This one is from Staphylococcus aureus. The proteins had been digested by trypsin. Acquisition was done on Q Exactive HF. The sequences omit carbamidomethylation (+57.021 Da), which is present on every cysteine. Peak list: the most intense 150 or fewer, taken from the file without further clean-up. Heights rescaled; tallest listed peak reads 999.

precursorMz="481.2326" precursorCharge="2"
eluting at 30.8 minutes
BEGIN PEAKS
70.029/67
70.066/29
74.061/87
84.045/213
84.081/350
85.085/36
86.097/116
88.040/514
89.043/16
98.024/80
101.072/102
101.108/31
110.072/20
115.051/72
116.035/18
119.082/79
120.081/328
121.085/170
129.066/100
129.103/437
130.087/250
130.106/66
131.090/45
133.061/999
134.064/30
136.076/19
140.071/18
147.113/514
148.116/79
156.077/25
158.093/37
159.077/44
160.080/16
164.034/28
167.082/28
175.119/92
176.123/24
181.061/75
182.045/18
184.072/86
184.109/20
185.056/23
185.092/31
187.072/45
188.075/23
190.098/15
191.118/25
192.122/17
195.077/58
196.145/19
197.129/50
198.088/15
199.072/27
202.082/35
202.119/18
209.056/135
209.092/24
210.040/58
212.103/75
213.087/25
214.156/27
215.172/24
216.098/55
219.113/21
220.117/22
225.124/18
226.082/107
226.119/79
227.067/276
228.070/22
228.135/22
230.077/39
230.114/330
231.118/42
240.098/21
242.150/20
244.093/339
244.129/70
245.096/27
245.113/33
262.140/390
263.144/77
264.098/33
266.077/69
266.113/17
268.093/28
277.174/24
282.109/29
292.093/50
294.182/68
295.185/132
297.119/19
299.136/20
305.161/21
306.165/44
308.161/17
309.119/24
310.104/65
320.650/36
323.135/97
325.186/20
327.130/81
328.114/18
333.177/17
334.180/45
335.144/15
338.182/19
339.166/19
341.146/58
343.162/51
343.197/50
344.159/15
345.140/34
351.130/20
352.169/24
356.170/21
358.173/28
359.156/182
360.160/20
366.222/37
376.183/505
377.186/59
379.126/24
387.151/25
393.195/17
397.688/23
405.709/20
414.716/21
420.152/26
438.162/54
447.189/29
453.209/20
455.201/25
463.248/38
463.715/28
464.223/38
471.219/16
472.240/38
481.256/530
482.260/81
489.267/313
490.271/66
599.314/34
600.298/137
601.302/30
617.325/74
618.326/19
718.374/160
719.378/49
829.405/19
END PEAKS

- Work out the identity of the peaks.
    147.113 y(1)
  262.140 y(2)
  376.183 y(3)
  489.267 y(4)
  617.325 y(5)
  718.374 y(6)
  244.093 b(2)
  345.140 b(3)
  129.103 y(1)-H2O
  130.087 y(1)-NH3
  244.129 y(2)-H2O
  245.113 y(2)-NH3
  358.173 y(3)-H2O
  359.156 y(3)-NH3
  472.240 y(4)-NH3
  599.314 y(5)-H2O
  600.298 y(5)-NH3
  829.405 y(7)-NH3
  414.716 y(7)-H2O 2+
  226.082 b(2)-H2O
  227.067 b(2)-NH3
  327.130 b(3)-H2O
  328.114 b(3)-NH3
  88.040 a(1)
  216.098 a(2)
  202.082 internal-ND-CO
  202.119 internal-QT-CO
  212.103 internal-QT-H2O
  214.156 internal-QI-CO
  228.135 internal-IN
  230.077 internal-ND
  230.114 internal-QT
  242.150 internal-QI
  325.186 internal-TQI-H2O
  343.162 internal-IND
  343.197 internal-TQI
  471.219 internal-QIND
  74.061 imm T
  84.045 imm Q-NH3
  84.081 imm K-NH3
  86.097 imm L/I
  101.072 imm Q
  101.108 imm K
  85.085 imm K-NH3 M+1
  89.043 a(1) M+1
  130.106 y(1)-H2O M+1
  131.090 y(1)-NH3 M+1
  148.116 y(1) M+1
  228.070 b(2)-NH3 M+1
  231.118 internal-QT M+1
  245.096 b(2) M+1
  263.144 y(2) M+1
  360.160 y(3)-NH3 M+1
  377.186 y(3) M+1
  490.271 y(4) M+1
  601.302 y(5)-NH3 M+1
  618.326 y(5) M+1
  719.378 y(6) M+1

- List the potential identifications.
  DQTQINDK (very high)

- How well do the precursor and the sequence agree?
  The deviation from the calculated m/z of 481.2329 is -0.6 ppm.